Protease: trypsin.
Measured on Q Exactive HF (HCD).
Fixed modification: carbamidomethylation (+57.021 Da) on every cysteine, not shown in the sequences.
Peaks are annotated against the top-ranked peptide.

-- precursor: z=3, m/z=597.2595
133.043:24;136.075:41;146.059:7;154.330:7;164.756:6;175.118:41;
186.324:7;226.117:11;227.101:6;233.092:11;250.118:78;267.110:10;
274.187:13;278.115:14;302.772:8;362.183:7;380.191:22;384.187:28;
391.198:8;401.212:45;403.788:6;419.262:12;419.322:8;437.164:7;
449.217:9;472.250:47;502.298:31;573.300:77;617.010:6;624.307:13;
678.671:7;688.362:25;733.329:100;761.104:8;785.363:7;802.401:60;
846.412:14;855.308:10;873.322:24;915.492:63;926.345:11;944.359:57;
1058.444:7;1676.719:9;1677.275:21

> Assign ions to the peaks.
175.118: y1, 401.212: y3, 472.250: y4, 573.300: y5, 733.329: y6, 846.412: y7, 267.110: b2, 380.191: b3, 873.322: b7, 437.164: b7 2+, 944.359: b8, 384.187: y3-NH3, 362.183: b3-H2O, 449.217: b4-H2O, 855.308: b7-H2O, 926.345: b8-H2O, 227.101: internal-PE, 133.043: immonium C(cam)

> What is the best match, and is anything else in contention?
{"EHLSMCDALCTAPER": "99%"}
Likely co-fragmented peptide: NYLNADVEVR/2 at m/z 596.80, with 274.187: y2, 278.115: b2, 391.198: b3, 502.298: y4, 688.362: y6, 802.401: y7, 915.492: y8